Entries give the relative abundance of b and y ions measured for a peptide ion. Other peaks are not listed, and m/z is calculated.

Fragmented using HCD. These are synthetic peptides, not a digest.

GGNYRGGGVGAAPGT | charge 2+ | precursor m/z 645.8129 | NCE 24
274.140 / 100 <y3+>; 345.177 / 9 <y4+>; 473.728 / 3 <b11++>
509.247 / 6 <b12++>; 557.773 / 4 <b13++>; 586.284 / 3 <b14++>
818.390 / 3 <b9+>; 875.412 / 1 <b10+>; 946.449 / 9 <b11+>
1017.486 / 89 <b12+>

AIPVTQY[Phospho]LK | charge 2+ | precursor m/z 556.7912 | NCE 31
147.113 / 3 <y1+>; 185.128 / 12 <b2+>; 464.731 / 100 <y7++>
503.227 / 5 <y3+>; 631.285 / 5 <y4+>; 732.333 / 61 <y5+>
831.401 / 15 <y6+>; 928.454 / 32 <y7+>

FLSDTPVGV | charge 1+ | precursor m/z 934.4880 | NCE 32
175.108 / 4 <y2+>; 261.160 / 21 <b2+>; 274.176 / 11 <y3+>
348.192 / 6 <b3+>; 371.229 / 100 <y4+>; 463.219 / 8 <b4+>
472.277 / 12 <y5+>; 564.266 / 11 <b5+>; 661.319 / 4 <b6+>
760.388 / 2 <b7+>; 817.409 / 2 <b8+>